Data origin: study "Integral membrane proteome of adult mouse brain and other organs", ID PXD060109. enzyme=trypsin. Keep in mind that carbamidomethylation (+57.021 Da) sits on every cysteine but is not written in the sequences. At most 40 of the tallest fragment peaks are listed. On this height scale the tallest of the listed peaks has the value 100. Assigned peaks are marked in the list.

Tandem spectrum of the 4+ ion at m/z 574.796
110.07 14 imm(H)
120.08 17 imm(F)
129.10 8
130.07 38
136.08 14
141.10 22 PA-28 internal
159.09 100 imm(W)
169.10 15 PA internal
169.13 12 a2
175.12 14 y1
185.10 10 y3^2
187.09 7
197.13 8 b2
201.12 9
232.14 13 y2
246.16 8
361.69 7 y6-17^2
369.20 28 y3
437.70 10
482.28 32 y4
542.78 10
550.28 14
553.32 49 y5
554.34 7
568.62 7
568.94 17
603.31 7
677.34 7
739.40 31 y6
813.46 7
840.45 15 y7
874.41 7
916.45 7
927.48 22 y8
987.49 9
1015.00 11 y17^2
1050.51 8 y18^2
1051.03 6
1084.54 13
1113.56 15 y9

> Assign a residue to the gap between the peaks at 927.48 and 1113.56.
The residue mass of tryptophan (W) is 186.08, which matches the gap of 186.08.

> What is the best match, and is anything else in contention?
{"VPASEAFRDPIWSTWALHGR": "99%"}